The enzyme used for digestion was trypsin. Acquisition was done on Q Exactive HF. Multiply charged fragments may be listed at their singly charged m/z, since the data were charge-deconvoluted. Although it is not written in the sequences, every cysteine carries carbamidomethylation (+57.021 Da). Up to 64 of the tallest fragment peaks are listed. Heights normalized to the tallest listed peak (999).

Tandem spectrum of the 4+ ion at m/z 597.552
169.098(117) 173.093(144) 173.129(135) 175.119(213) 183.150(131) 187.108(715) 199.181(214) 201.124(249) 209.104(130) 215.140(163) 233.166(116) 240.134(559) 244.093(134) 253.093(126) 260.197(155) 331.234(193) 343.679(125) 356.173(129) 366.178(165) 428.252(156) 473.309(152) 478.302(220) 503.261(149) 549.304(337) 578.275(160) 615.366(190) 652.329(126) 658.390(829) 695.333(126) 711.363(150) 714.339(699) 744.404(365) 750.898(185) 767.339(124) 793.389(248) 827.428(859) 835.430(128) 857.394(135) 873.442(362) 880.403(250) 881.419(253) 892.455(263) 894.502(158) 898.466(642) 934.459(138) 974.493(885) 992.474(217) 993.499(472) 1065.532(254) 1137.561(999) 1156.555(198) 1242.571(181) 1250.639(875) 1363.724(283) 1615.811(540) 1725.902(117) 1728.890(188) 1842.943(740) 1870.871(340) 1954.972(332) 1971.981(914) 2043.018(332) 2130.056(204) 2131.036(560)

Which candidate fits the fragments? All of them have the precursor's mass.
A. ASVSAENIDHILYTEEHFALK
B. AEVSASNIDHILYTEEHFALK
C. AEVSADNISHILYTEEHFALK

A, which is ASVSAENIDHILYTEEHFALK.

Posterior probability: 0.99
What each peak is:
169.098 int SV-H2O
187.108 int SV
240.134 b3-H2O
244.093 int EN
253.093 int DH
260.197 y2
331.234 y3
356.173 int HFA
366.178 int IDH
478.302 y4
615.366 y5
744.404 y6
750.898 y12++
873.442 y7
974.493 y8
1065.532 y18++
1137.561 b11
1250.639 b12
1363.724 y11
1615.811 y13
1728.890 y14
1842.943 y15
1954.972 y16-NH3
1971.981 y16
2043.018 y17
2130.056 y18